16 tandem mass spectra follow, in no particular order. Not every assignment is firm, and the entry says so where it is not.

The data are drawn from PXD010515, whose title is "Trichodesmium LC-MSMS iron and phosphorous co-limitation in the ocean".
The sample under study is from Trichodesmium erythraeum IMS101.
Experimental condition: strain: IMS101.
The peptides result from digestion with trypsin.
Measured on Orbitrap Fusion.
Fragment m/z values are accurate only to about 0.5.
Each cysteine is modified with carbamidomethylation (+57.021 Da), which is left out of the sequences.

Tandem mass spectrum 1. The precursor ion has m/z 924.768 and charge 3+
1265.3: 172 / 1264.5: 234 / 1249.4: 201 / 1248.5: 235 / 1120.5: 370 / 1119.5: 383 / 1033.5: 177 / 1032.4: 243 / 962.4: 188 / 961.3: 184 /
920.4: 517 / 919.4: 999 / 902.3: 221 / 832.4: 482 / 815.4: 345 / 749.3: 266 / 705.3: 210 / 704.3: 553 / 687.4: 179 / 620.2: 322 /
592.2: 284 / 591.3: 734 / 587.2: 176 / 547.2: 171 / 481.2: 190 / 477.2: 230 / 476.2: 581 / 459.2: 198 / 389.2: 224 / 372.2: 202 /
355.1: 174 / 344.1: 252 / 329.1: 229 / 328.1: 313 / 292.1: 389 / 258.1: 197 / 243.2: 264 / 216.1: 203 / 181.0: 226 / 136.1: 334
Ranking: {"YQSQLEETMATLEESLSQLDSNQK": "very high"}
Theoretical neutral mass: 2771.2807 Da; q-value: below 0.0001
Annotated peaks: 136.1 Y immonium; 258.1 y2-NH3+; 292.1 b2+; 372.2 y3-NH3+; 389.2 y3+; 459.2 y4-NH3+; 476.2 y4+; 477.2 y4+ isotope; 591.3 y5+; 592.2 y5+ isotope; 620.2 b5+; 687.4 y6-NH3+; 704.3 y6+; 705.3 y6+ isotope; 749.3 b6+; 815.4 y7-NH3+; 832.4 y7+; 902.3 y8-NH3+; 919.4 y8+; 920.4 y8+ isotope; 961.3 b8-H2O+; 1032.4 y9+; 1033.5 y9+ isotope; 1119.5 y10+; 1248.5 y11+; 1249.4 y11+ isotope; 1264.5 b11-H2O+; 1265.3 b11-H2O+ isotope

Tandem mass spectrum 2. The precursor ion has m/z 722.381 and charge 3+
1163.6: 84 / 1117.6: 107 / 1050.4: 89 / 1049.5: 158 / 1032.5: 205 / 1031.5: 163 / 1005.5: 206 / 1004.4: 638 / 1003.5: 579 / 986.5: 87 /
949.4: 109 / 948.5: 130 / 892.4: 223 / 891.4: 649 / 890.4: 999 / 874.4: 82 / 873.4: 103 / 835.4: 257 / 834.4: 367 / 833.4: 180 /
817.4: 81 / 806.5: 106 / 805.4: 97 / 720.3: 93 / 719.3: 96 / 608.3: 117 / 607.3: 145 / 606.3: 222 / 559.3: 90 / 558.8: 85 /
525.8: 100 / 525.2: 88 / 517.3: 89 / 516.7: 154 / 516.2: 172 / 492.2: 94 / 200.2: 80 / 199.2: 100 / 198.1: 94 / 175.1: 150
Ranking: {"LLGHNGEINTLLGNINWMR": "very high"}
Theoretical neutral mass: 2164.1211 Da; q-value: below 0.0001
Annotated peaks: 175.1 y1+; 199.2 a2+; 492.2 y3+; 516.2 b10-H2O++; 525.2 b10++; 559.3 y9++; 606.3 y4+; 719.3 y5+; 806.5 a8+; 817.4 b8-NH3+; 833.4 y6+; 834.4 b8+; 873.4 y7-NH3+ or y15++; 890.4 y7+; 891.4 y7+ isotope; 948.5 b9+; 986.5 y8-NH3+; 1003.5 y8+; 1031.5 b10-H2O+; 1032.5 b10-NH3+; 1049.5 b10+; 1050.4 b10+ isotope

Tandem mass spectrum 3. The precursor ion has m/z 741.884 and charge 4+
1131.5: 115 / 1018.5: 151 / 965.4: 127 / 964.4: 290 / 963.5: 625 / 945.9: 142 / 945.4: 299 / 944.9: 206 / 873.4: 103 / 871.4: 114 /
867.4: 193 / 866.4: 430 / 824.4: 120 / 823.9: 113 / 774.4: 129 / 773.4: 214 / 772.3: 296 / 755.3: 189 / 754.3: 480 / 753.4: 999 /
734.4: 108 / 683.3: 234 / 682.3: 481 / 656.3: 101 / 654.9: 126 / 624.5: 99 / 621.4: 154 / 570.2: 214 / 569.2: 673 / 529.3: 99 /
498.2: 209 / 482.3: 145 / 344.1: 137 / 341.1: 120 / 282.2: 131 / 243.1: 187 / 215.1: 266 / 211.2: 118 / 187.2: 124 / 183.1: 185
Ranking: {"LETLDNGKPFKDSLNTDLPLAIACYR": "high"}
Theoretical neutral mass: 2963.5063 Da; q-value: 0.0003
Annotated peaks: 215.1 a2+; 243.1 b2+; 344.1 b3+; 482.3 y8++; 498.2 y3+; 569.2 y4+; 570.2 y4+ isotope; 682.3 y5+; 683.3 y5+ isotope; 753.4 y6+; 754.3 y6+ isotope; 866.4 y7+; 867.4 y7+ isotope; 871.4 b8+; 944.9 b17++; 963.5 y8+; 964.4 y8+ isotope

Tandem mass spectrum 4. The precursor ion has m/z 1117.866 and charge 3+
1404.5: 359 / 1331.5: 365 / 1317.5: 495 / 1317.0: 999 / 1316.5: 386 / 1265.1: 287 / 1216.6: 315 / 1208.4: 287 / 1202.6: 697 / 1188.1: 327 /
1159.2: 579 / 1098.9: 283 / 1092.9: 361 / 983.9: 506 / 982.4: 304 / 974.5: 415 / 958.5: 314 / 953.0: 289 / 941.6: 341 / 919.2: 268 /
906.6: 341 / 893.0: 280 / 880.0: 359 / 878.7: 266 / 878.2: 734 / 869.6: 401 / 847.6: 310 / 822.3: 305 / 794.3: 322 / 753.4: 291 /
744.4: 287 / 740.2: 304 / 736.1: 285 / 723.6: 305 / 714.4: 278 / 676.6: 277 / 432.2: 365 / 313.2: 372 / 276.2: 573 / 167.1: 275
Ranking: {"LSTAIARPETQVHTHMCYSEFGDIMESIK": "low"}
Annotated peaks: 744.4 b14-H2O++; 753.4 b14++; 822.3 b15++; 878.2 b23+++; 878.7 b16-H2O++; 958.5 b17-H2O++; 974.5 y16++; 1092.9 b19++ or y18++; 1317.0 b23++; 1404.5 b13+

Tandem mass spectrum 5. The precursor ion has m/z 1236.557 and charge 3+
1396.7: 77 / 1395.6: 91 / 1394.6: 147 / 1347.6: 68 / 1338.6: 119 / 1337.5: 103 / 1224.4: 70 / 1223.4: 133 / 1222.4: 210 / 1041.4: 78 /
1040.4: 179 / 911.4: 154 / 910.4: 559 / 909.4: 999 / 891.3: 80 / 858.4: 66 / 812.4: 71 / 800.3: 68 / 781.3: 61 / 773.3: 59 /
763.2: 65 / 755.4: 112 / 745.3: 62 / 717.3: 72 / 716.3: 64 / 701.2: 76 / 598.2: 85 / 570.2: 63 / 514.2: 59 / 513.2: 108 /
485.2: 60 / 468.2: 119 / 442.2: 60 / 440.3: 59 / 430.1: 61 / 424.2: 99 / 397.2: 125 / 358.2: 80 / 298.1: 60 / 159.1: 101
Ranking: {"DLESTGLGFM(ox)GM(ox)GVSGGEEGALWGPSLMPGGTEASYK": "high"}
Theoretical neutral mass: 3706.6477 Da; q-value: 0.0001
Annotated peaks: 159.1 W immonium; 358.2 b3+; 397.2 y3+; 468.2 y4+; 716.3 b7+; 745.3 a8+; 755.4 y7+; 773.3 b8+; 812.4 y8+; 891.3 y9-H2O+; 909.4 y9+; 910.4 y9+ isotope; 1040.4 y10+; 1041.4 y10+ isotope; 1337.5 y13+; 1394.6 y14+; 1395.6 y14+ isotope

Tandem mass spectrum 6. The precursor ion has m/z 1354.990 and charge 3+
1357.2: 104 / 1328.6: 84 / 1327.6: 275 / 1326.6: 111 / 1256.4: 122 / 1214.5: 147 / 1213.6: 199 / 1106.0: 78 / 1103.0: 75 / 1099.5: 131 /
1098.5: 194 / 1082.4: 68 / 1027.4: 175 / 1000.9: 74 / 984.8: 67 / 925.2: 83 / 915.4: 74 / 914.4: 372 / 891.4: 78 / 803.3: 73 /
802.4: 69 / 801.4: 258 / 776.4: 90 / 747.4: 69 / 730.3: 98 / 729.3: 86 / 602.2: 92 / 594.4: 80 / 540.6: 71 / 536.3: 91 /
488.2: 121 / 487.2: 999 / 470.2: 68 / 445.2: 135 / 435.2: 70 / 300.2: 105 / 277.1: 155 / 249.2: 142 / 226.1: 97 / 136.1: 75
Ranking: {"YLFTSESVTEGHPDKICDQISDTIIDAILAQDPQSR": "high"}
Theoretical neutral mass: 4061.9528 Da; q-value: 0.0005
Annotated peaks: 249.2 a2+; 277.1 b2+; 470.2 y4-NH3+; 487.2 y4+; 488.2 y4+ isotope; 594.4 b5-H2O+; 602.2 y5+; 730.3 y6+; 801.4 y7+; 802.4 y7+ isotope; 803.3 b21+++; 914.4 y8+; 915.4 y8+ isotope; 1027.4 y9+; 1098.5 y10+; 1099.5 y10+ isotope; 1213.6 y11+; 1326.6 y12+

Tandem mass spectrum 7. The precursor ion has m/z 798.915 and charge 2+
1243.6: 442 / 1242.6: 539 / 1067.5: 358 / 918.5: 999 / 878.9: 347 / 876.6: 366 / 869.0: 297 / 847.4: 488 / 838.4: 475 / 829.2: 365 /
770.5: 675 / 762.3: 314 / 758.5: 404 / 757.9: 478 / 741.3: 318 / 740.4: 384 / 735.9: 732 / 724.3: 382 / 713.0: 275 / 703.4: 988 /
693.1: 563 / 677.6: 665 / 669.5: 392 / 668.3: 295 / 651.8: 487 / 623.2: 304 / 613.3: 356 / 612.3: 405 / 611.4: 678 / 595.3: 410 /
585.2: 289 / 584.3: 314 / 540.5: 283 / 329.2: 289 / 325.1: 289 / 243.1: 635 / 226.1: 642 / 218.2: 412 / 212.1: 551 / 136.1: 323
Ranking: {"EGETLTEILPGQPGR": "high"}
Theoretical neutral mass: 1595.8155 Da; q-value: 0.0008
Annotated peaks: 329.2 y3+; 611.4 y6+; 724.3 y7+; 1067.5 y10+

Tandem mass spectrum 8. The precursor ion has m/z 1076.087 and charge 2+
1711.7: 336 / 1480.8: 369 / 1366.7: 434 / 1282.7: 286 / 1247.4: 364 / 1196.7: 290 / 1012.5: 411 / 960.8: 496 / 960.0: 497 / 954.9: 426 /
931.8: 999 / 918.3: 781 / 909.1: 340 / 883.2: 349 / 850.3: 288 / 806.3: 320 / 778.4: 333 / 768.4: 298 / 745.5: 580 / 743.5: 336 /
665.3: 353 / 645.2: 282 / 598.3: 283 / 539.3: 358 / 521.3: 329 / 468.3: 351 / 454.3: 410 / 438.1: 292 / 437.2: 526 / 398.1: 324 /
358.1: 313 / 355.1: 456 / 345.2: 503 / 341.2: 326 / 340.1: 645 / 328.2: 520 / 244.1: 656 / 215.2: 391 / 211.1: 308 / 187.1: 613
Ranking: {"TLLIGLGENPDREGLLDTPK": "high"}
Theoretical neutral mass: 2150.1583 Da; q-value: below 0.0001
Annotated peaks: 187.1 a2+; 215.2 b2+; 244.1 y2+; 328.2 b3+; 345.2 y3+; 743.5 y7+

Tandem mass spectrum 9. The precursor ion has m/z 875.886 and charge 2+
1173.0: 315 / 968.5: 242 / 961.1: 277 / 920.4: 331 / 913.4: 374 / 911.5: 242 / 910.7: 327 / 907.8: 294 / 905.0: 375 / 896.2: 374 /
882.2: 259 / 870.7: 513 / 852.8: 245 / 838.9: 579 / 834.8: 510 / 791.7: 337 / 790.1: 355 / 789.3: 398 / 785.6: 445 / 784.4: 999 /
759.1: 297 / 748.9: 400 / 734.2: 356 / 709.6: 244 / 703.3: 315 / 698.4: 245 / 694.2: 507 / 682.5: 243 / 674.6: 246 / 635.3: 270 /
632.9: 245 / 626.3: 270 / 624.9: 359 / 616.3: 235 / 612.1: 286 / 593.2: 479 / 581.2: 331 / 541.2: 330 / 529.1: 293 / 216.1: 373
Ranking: {"WEEEEEDTSEVIQK": "low"}
Annotated peaks: 616.3 y5+; 703.3 b5+ or y6+; 709.6 y12-H2O++

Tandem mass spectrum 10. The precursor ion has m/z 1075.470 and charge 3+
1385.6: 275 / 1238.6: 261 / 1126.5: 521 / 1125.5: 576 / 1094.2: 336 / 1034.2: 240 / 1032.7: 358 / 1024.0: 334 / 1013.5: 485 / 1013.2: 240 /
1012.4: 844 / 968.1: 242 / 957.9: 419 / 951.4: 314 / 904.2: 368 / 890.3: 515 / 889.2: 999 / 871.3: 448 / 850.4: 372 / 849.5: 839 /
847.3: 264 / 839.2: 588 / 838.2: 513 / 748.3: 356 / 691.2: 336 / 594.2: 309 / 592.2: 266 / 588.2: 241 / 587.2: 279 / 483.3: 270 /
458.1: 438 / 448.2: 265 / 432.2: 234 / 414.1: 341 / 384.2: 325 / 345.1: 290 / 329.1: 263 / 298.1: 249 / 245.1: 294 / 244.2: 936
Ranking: {"SASGECPAEPM(ox)DSEDM(ox)LFILYTSGTTGTPK": "high"}
Theoretical neutral mass: 3223.3883 Da; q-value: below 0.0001
Annotated peaks: 244.2 y2+; 345.1 y3+; 384.2 y4-H2O+; 432.2 b5+; 587.2 y6-NH3+; 592.2 b6+; 748.3 y8+; 849.5 y9+; 850.4 y9+ isotope; 871.3 b9-H2O+; 889.2 b9+; 890.3 b9+ isotope; 1012.4 y10+; 1125.5 y11+; 1238.6 y12+; 1385.6 y13+

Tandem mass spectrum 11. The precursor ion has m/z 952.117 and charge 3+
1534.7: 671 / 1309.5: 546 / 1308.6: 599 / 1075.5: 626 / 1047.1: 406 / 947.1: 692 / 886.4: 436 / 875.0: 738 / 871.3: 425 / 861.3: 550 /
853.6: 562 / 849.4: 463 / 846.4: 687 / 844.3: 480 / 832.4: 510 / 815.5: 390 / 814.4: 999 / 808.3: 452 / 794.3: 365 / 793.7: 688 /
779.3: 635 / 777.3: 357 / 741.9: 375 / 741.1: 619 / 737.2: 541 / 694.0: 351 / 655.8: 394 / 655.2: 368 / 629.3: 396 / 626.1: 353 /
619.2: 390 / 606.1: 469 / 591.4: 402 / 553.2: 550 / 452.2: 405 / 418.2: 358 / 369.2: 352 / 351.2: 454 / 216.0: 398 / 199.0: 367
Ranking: {"DTGGSQFFICHAPQPHLDGVHTTFGK": "high"}
Theoretical neutral mass: 2853.3293 Da; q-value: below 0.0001
Annotated peaks: 199.0 b2-H2O+; 351.2 y3+; 418.2 b5+; 452.2 y4+; 553.2 y5+; 846.4 y8+; 861.3 y23+++; 871.3 y16++; 1308.6 y12+; 1309.5 y12+ isotope

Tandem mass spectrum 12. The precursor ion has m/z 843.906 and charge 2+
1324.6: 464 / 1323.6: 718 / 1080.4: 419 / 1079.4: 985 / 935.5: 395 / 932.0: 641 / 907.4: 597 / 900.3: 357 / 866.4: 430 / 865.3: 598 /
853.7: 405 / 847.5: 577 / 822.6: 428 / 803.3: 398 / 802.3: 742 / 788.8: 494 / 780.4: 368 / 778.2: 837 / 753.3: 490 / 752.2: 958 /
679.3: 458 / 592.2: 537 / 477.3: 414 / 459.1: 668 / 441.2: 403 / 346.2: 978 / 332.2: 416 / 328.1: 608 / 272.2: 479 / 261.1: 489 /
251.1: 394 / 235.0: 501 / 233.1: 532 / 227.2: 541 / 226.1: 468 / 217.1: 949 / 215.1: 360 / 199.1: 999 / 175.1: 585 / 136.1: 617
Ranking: {"YSLPFTLLCDTDNK": "very high"}
Theoretical neutral mass: 1685.7971 Da; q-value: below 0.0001
Annotated peaks: 233.1 b2-H2O+; 251.1 b2+; 261.1 y2+; 346.2 b3-H2O+; 477.3 y4+; 592.2 y5+; 752.2 y6+; 753.3 y6+ isotope; 865.3 y7+; 935.5 b8+; 1079.4 y9+; 1080.4 y9+ isotope; 1323.6 y11+; 1324.6 y11+ isotope

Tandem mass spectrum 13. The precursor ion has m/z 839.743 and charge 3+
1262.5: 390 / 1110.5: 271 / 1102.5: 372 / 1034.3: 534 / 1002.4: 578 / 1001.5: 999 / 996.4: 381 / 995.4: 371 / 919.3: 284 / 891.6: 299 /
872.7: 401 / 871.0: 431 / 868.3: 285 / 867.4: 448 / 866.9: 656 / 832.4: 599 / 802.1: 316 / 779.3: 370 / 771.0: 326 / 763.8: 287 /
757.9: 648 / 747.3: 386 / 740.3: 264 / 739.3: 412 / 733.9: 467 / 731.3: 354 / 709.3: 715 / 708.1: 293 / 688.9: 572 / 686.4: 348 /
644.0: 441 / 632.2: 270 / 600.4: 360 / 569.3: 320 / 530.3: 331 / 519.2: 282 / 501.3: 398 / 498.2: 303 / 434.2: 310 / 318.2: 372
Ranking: {"LSHSSQVQQIFCTPGNGGTATQAK": "high"}
Theoretical neutral mass: 2516.2078 Da; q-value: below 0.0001
Annotated peaks: 434.2 b8++; 498.2 b9++; 501.3 y11++ or y5-NH3+; 632.2 y13++; 708.1 b12++; 739.3 b7+; 802.1 y23+++; 867.4 b8+; 868.3 b8+ isotope; 995.4 b9+; 1001.5 y11+; 1002.4 y11+ isotope; 1102.5 y12+; 1262.5 y13+

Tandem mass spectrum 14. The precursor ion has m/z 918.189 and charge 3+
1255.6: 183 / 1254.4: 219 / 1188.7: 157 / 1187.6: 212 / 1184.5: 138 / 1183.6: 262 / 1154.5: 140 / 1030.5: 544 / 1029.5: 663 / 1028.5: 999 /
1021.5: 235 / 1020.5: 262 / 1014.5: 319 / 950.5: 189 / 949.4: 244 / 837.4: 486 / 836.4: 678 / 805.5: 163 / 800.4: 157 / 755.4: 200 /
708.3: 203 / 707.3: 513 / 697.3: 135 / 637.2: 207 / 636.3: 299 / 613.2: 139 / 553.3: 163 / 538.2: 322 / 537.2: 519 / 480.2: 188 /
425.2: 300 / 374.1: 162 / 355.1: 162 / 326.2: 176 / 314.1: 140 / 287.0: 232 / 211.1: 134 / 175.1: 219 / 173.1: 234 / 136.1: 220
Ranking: {"LVDKLGSTFLLPVEVIPMAMNPVIR": "high"}
Theoretical neutral mass: 2751.5431 Da; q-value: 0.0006
Annotated peaks: 175.1 y1+; 314.1 b6++; 800.4 y7+; 1020.5 y18++; 1028.5 y9+; 1029.5 y9+ isotope; 1183.6 b22++; 1187.6 b11+; 1188.7 b11+ isotope

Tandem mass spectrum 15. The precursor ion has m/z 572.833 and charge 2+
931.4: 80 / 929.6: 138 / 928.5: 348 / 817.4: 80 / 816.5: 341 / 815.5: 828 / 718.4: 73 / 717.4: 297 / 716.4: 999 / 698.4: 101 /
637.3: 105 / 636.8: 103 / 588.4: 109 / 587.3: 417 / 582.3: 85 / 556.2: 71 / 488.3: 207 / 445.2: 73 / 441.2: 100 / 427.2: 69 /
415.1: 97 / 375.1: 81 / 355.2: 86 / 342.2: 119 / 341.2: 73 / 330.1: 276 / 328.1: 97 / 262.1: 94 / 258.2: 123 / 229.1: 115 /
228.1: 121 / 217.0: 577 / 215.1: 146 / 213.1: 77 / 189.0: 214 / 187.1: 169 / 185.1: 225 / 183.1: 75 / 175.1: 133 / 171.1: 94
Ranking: {"SEIVEVLLSR": "very high"}
Theoretical neutral mass: 1143.6499 Da; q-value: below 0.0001
Annotated peaks: 175.1 y1+; 189.0 a2+; 217.0 b2+; 262.1 y2+; 330.1 b3+; 375.1 y3+; 488.3 y4+; 587.3 y5+; 588.4 y5+ isotope; 698.4 y6-H2O+; 716.4 y6+; 717.4 y6+ isotope; 815.5 y7+; 816.5 y7+ isotope; 928.5 y8+; 929.6 y8+ isotope

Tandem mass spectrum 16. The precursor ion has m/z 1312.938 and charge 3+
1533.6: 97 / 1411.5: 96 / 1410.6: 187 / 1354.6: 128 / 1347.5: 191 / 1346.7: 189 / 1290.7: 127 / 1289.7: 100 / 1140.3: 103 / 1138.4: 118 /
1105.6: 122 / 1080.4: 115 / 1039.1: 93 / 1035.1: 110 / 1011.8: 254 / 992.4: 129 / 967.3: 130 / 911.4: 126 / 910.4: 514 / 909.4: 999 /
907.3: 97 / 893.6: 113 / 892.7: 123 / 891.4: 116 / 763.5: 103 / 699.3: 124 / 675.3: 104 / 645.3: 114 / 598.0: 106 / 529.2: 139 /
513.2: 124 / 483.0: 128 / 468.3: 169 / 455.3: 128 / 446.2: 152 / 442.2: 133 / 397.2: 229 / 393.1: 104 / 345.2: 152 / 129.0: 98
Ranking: {"TKDLESTGLGFM(ox)GMGVSGGEEGALWGPSLM(ox)PGGTEASYK": "very low", "TKDLESTGLGFMGM(ox)GVSGGEEGALWGPSLM(ox)PGGTEASYK": "very low"}
The fragments leave the site open.
Annotated peaks under the best match: 129.0 y1-H2O+; 345.2 b3+; 397.2 y3+; 455.3 y9++; 468.3 y4+; 891.4 y9-H2O+ or y17++; 909.4 y9+; 910.4 y9+ isotope; 1105.6 y22++ or b23-H2O++; 1410.6 y14+; 1411.5 y14+ isotope